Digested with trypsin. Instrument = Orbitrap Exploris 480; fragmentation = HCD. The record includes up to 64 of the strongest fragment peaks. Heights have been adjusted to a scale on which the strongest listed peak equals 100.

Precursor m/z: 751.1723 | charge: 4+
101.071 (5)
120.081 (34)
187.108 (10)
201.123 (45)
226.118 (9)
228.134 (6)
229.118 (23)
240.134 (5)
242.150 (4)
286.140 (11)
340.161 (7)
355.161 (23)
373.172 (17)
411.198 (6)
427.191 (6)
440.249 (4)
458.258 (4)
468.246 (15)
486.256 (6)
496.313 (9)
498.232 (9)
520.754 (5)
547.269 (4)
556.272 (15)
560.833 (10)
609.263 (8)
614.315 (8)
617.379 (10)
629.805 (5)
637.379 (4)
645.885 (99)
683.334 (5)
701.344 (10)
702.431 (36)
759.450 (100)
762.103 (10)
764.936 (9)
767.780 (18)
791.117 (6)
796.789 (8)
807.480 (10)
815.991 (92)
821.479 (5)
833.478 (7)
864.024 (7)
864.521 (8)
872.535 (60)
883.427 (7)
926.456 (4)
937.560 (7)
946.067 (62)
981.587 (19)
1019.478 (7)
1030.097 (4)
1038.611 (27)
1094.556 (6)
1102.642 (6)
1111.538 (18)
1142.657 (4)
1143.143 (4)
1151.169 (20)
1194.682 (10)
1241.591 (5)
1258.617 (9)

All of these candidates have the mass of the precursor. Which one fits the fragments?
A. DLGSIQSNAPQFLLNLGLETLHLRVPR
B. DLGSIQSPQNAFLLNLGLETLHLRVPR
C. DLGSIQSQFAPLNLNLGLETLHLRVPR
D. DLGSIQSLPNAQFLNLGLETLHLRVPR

The answer is DLGSIQSPQNAFLLNLGLETLHLRVPR, option B.

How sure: 0.99
Ion assignments:
101.071	Q immonium
120.081	F immonium
201.123	a2
226.118	int(PQ)
228.134	int(LN)
229.118	b2
242.150	int(IQ)
286.140	b3
340.161	int(PQN)
355.161	b4-H2O
373.172	b4
411.198	int(PQNA)
427.191	int(SPQN)
458.258	a5
468.246	b5-H2O
486.256	b5
496.313	y8 2+
560.833	y9 2+
614.315	b6
617.379	y10 2+
637.379	y11-NH3 2+
645.885	y11 2+
683.334	b7-H2O
701.344	b7
702.431	y12 2+
759.450	y13 2+
767.780	y20 3+
796.789	y21 3+
807.480	y14-NH3 2+
815.991	y14 2+
864.024	y15-NH3 2+
864.521	y15-NH3 2+ iso1
872.535	y15 2+
926.456	b9
937.560	y16-NH3 2+
946.067	y16 2+
981.587	y17 2+
1030.097	y18-NH3 2+
1038.611	y18 2+
1102.642	y19 2+
1111.538	b11
1142.657	y20-NH3 2+
1151.169	y20 2+
1194.682	y21 2+
1241.591	b12-NH3
1258.617	b12